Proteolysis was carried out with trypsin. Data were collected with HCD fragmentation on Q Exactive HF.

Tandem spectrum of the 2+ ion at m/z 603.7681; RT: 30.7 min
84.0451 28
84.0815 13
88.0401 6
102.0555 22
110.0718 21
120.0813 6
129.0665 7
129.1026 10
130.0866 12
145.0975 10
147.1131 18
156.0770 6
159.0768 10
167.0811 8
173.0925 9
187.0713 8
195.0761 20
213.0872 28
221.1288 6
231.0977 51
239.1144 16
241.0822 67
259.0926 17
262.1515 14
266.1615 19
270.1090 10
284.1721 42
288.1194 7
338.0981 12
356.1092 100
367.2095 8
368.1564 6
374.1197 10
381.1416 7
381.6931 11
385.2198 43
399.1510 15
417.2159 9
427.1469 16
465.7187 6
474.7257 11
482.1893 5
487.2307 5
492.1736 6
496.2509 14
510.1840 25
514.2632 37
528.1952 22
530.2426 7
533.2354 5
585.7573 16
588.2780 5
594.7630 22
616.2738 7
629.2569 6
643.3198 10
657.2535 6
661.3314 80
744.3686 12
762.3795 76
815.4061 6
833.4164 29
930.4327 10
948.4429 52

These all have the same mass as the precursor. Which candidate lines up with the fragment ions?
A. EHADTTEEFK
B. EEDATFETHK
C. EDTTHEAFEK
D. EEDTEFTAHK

B, peptide EEDATFETHK.

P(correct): 0.99
Assigned peaks:
y1: 147.1131
y2: 284.1721
y3: 385.2198
y4: 514.2632
y5: 661.3314
y6: 762.3795
y6^2: 381.6931
y7: 833.4164
y7^2: 417.2159
y8: 948.4429
y8^2: 474.7257
b2: 259.0926
b3: 374.1197
y1-18: 129.1026
y1-17: 130.0866
y2-18: 266.1615
y3-18: 367.2095
y4-18: 496.2509
y5-18: 643.3198
y6-18: 744.3686
y7-18: 815.4061
y8-18: 930.4327
y8-18^2: 465.7187
y9-18^2: 530.2426
b2-18: 241.0822
b3-18: 356.1092
b4-18: 427.1469
b5-18: 528.1952
a1: 102.0555
a2: 231.0977
precursor-18^2: 594.7630
internal AT-28: 145.0975
internal DA-28: 159.0768
internal AT: 173.0925
internal DA: 187.0713
internal TH: 239.1144
internal DAT-18: 270.1090
internal DAT: 288.1194
internal ETH: 368.1564
imm. E-18: 84.0451
imm. K-17: 84.0815
imm. D: 88.0401
imm. H: 110.0718
imm. F: 120.0813